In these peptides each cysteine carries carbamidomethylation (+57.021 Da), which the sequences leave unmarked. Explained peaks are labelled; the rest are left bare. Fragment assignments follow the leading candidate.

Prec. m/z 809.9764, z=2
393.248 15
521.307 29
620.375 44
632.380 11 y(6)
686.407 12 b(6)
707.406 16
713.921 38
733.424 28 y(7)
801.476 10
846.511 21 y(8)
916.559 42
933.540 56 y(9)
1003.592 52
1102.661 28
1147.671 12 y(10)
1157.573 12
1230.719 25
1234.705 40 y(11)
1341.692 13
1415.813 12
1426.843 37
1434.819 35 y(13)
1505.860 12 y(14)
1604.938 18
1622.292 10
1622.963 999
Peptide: IASISK(+86.04)SLTMVALAK, 40%

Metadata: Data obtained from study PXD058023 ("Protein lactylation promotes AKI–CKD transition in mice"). The sample analysed here came from Mus musculus. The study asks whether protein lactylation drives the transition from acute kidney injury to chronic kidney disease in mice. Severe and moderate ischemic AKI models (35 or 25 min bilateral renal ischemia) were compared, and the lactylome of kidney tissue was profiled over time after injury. Peptides were generated by digestion with trypsin. Instrument = timsTOF Pro. Note that fragments of known charge are reported as if singly charged.